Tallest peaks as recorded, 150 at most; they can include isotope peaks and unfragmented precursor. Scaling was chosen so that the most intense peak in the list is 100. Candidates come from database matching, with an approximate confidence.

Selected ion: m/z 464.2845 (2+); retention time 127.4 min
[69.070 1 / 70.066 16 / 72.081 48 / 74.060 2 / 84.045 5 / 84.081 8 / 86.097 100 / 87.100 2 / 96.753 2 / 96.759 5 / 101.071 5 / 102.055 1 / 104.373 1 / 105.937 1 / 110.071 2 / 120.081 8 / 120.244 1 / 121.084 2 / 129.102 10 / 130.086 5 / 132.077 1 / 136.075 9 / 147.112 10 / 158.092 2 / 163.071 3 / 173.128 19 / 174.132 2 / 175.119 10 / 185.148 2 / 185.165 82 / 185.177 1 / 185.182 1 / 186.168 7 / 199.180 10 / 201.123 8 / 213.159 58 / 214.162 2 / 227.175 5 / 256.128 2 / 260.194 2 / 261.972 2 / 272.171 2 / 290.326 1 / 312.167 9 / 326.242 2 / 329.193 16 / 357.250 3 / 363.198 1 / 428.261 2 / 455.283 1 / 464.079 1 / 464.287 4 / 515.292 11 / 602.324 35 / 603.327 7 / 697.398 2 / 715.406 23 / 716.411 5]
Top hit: VLLSSVPGR (almost certain, 99%)
PTMs: none
Molecular formula: C41H74N12O12
Precursor error: -0.5 ppm
Explained intensity: 83%
Cleavages seen: 6 of 8
Protein: T-complex protein 1 subunit beta (TRIADDRAFT_61824, B3SC24)
Protein positions: 64-72
Order not shown by the fragments: V1-L2, P7-G8
Fragment assignments:
mz,ion
70.066,immonium P
72.081,immonium V
86.097,immonium L/I
87.100,immonium L/I isotope
158.092,y1-NH3
173.128,LS-CO internal
174.132,LS-CO internal isotope
175.119,y1
185.165,a2
186.168,a2 isotope
199.180,LL-CO internal
201.123,LS internal
213.159,b2
214.162,b2 isotope
227.175,LL internal
312.167,y3-NH3
326.242,b3
329.193,y3
428.261,y4
455.283,p-H2O++
464.287,p++
515.292,y5
602.324,y6
603.327,y6 isotope
697.398,y7-H2O
715.406,y7
716.411,y7 isotope

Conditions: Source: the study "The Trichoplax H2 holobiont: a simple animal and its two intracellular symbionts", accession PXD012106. Sample organism: Trichoplax sp. H2. The sample: material: whole animals. The peptides come from proteins digested with trypsin. MS/MS on Q Exactive, fragmentation by HCD.